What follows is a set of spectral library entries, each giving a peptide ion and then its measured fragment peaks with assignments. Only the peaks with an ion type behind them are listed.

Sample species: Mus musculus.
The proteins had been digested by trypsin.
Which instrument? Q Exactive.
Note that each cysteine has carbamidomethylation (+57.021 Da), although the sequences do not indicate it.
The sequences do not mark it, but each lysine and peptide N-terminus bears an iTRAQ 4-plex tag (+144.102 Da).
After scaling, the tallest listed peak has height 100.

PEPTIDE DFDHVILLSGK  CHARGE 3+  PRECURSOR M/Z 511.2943
110.071 = 47 <imm H>
120.081 = 26 <imm F>
145.109 = 32 <cleaved tag>
291.215 = 77 <y1>
330.149 = 100 <b4++>
348.236 = 39 <y2>
379.683 = 42 <b5++>
435.268 = 69 <y3>
436.225 = 17 <b6++>
522.232 = 66 <b3>
548.353 = 46 <y4>
631.297 = 23 <a4>
659.291 = 80 <b4>
661.436 = 31 <y5>
758.361 = 10 <b5>
774.525 = 16 <y6>
Posterior probability: 99%

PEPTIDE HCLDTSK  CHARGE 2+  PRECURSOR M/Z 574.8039
110.071 = 13 <imm H>
145.108 = 50 <cleaved tag>
254.173 = 8 <a1>
282.167 = 19 <b1>
291.215 = 85 <y1>
378.247 = 55 <y2>
442.200 = 12 <b2>
479.295 = 100 <y3>
594.322 = 31 <y4>
670.309 = 18 <b4>
707.406 = 35 <y5>
850.411 = 6 <y6-NH3>
867.436 = 70 <y6>
Posterior probability: 99%

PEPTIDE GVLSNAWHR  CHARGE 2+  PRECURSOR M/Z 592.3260
110.071 = 30 <imm H>
145.108 = 54 <cleaved tag>
158.092 = 21 <y1-NH3>
159.092 = 10 <imm W>
174.135 = 16 <a1>
175.119 = 100 <y1>
202.130 = 70 <b1>
273.204 = 31 <a2>
295.151 = 23 <y2-NH3>
301.199 = 47 <b2>
312.177 = 17 <y2>
386.288 = 12 <a3>
414.283 = 19 <b3>
498.257 = 8 <y3>
583.813 = 13 <p-NH3++>
615.359 = 19 <b5>
683.339 = 14 <y5>
686.396 = 38 <b6>
770.369 = 54 <y6>
883.454 = 46 <y7>
982.521 = 20 <y8>
Posterior probability: 99%

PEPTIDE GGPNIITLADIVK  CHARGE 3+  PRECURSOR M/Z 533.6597
145.109 = 12 <cleaved tag>
291.215 = 100 <y1>
390.283 = 13 <y2>
470.248 = 16 <b4>
503.368 = 6 <y3>
555.338 = 7 <a5>
583.332 = 22 <b5>
618.395 = 7 <y4>
689.433 = 7 <y5>
696.418 = 5 <b6>
779.456 = 8 <b7-H2O>
Posterior probability: 99%

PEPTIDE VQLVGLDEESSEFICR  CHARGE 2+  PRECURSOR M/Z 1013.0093
133.043 = 9 <imm C(cam)>
145.109 = 64 <cleaved tag>
175.119 = 61 <y1>
216.182 = 18 <a1>
244.178 = 37 <b1>
318.123 = 23 <y2-NH3>
372.236 = 100 <b2>
457.326 = 30 <a3>
485.322 = 75 <b3>
595.301 = 13 <y4>
724.350 = 14 <y5>
898.401 = 15 <y7>
1138.483 = 21 <y9-H2O>
1156.500 = 47 <y9>
1441.627 = 45 <y12>
1540.686 = 14 <y13>
Posterior probability: 99%

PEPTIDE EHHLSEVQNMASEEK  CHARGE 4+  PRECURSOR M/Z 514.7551
101.071 = 8 <imm Q>
104.053 = 15 <imm M>
110.071 = 48 <imm H>
145.108 = 43 <cleaved tag>
189.087 = 9 <internal SE-CO>
217.082 = 10 <internal SE>
274.152 = 11 <b1>
274.639 = 10 <b3++>
291.215 = 100 <y1>
331.181 = 9 <b4++>
365.691 = 8 <b5-H2O++>
374.697 = 11 <b5++>
402.247 = 23 <y2-H2O>
411.211 = 14 <b2>
420.258 = 42 <y2>
430.212 = 21 <b6-H2O++>
439.218 = 62 <b6++>
488.752 = 34 <b7++>
520.276 = 9 <a3>
531.291 = 11 <y3-H2O>
548.270 = 21 <b3>
552.782 = 37 <b8++>
609.803 = 21 <b9++>
636.333 = 49 <y4>
661.356 = 17 <b4>
707.369 = 21 <y5>
877.430 = 14 <b6>
883.395 = 7 <b14++>
976.499 = 15 <b7>
Posterior probability: 99%